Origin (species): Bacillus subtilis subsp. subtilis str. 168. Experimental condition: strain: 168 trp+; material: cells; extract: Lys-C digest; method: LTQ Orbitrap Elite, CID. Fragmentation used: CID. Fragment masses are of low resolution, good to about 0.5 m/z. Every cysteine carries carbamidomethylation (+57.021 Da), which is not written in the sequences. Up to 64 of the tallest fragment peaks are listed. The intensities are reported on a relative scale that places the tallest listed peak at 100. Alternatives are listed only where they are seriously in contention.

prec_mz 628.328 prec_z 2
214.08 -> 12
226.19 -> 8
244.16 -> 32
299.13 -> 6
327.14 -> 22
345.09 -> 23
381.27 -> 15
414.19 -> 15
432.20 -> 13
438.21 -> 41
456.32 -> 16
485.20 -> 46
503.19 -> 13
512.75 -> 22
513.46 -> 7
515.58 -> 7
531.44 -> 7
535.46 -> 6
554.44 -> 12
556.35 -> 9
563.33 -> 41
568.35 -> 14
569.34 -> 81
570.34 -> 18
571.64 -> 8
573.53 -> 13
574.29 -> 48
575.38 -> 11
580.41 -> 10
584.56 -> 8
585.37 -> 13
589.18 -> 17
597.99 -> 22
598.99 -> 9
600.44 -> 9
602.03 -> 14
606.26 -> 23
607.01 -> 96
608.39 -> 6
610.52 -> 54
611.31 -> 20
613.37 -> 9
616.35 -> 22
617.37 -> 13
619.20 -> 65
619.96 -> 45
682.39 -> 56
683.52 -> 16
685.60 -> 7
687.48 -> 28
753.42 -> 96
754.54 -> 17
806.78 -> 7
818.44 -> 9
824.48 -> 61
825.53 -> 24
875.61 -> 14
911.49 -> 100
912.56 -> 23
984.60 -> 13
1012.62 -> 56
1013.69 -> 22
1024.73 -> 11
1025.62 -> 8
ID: (carb)-STLSAAIMGHPK
Certainty: 90%
Modifications: carbamylation on the N-terminus
Monoisotopic mass: 1254.6391 Da
Bonds covered: 10 of 11
Measured neutral mass: 1254.641 Da
Order not fixed by the main ion series: P11-K12
Peaks accounted for: [(244.16, "y2+"), (381.27, "y3+"), (438.21, "y4+"), (569.34, "y5+"), (682.39, "y6+"), (753.42, "y7+"), (824.48, "y8+"), (911.49, "y9+"), (456.32, "y9++"), (512.75, "y10++"), (563.33, "y11++"), (345.09, "b3+"), (432.20, "b4+"), (503.19, "b5+"), (574.29, "b6+"), (687.48, "b7+"), (818.44, "b8+"), (1012.62, "b10+"), (226.19, "y2-H2O+"), (214.08, "b2-H2O+"), (327.14, "b3-H2O+"), (414.19, "b4-H2O+"), (485.20, "b5-H2O+"), (556.35, "b6-H2O+"), (619.20, "precursor-H2O++"), (570.34, "y5+ M+1"), (575.38, "b6+ M+1"), (683.52, "y6+ M+1"), (754.54, "y7+ M+1"), (825.53, "y8+ M+1"), (912.56, "y9+ M+1"), (1013.69, "b10+ M+1")]